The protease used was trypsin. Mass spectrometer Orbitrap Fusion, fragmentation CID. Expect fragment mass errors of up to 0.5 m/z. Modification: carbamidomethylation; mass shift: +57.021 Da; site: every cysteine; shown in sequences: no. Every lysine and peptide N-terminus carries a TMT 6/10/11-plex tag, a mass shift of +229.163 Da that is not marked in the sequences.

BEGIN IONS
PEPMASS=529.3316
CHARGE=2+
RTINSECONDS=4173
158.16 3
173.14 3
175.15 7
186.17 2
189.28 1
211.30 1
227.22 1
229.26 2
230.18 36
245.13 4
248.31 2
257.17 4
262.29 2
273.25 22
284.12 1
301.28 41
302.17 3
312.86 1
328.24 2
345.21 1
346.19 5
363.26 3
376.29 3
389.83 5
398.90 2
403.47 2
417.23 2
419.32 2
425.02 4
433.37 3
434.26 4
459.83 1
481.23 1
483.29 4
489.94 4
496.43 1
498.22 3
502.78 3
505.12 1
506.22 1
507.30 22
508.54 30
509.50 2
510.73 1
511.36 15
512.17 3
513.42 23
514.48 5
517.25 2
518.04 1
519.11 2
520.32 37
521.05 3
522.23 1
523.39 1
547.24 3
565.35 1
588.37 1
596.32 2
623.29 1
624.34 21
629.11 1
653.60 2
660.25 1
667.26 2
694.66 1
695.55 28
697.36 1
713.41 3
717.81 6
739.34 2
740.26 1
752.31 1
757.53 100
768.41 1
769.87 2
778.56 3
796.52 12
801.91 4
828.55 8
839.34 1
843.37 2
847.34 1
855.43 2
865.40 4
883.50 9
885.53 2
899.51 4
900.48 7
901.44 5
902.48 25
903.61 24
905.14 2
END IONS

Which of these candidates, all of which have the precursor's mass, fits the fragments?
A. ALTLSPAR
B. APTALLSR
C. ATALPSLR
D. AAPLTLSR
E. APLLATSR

The peptide is APLLATSR (E). Matched b and y ions stand at 4 for A, 8 for B, 5 for C, 6 for D and 13 for E.

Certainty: 0.99
Explained peaks:
158.16: y1-NH3
175.15: y1
245.13: y2-NH3
262.29: y2
273.25: a1
301.28: b1
346.19: y3-NH3
363.26: y3
417.23: y4-NH3
434.26: y4
483.29: a3
511.36: b3
512.17: b3 isotope
520.32: parent-H2O++
547.24: y5
624.34: b4
695.55: b5
757.53: y7
778.56: b6-H2O
796.52: b6
883.50: b7